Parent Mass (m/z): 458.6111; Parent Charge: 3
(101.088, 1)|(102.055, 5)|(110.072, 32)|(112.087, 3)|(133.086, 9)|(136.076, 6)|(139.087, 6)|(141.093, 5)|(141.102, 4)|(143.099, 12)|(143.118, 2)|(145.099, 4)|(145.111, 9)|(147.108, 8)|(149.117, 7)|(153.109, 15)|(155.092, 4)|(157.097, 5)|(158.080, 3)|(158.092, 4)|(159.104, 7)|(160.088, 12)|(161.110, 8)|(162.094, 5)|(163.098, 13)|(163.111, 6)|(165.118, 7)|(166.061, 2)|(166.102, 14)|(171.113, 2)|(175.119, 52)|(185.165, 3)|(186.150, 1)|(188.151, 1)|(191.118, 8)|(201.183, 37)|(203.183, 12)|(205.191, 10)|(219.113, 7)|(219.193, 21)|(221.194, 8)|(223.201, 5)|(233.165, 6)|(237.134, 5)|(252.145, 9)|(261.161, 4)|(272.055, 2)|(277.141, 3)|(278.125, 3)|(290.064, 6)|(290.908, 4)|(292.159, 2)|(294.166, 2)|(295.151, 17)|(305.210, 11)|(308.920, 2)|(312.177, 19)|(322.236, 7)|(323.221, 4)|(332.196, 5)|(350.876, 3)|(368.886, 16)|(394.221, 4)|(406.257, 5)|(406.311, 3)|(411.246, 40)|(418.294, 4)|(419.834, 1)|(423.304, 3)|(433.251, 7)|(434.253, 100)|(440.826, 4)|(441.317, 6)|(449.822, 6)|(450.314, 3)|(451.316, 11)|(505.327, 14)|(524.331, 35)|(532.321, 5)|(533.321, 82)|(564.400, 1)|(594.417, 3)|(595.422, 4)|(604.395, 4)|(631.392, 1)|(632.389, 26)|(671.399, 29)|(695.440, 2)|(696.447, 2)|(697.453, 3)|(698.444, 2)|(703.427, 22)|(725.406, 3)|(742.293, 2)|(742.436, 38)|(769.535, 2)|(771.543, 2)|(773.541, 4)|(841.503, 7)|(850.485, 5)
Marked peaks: 102.055 = imm E; 110.072 = imm H; 112.087 = imm R-NH3; 143.118 = int. VA-CO; 158.092 = y1-NH3+; 171.113 = int. VA; 175.119 = y1+; 191.118 = int. AF-CO; 219.113 = int. AF; 233.165 = int. FL-CO; 237.134 = int. VH; 261.161 = int. FL; 294.166 = y2-H2O+; 295.151 = y2-NH3+; 305.210 = intact tag; 312.177 = y2+; 332.196 = int. AFL; 394.221 = y3-NH3+; 406.257 = a1+; 411.246 = y3+; 434.253 = b1+; 505.327 = a2+; 524.331 = y4+; 533.321 = b2+; 604.395 = a3+; 632.389 = b3+; 671.399 = y5+; 703.427 = b4+; 725.406 = y6-NH3+; 742.436 = y6+; 841.503 = y7+; 850.485 = b5+
Hits: {"(itraq8)-EVVAFLVHR": 0.99}
Bonds covered: 8 of 8
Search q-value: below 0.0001

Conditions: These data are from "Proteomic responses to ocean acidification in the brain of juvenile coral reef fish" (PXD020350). organism=Acanthochromis polyacanthus. Sample details: material: whole brain; time: juvenile, 5 weeks old; extract: protein, tryptic peptides, SCX fractionated; mixed channels: control and elevated CO2 (short-term, long-term, inter-generational) for sensitive and tolerant parental phenotypes. The proteins underwent trypsin digestion. Which instrument? Q Exactive HF.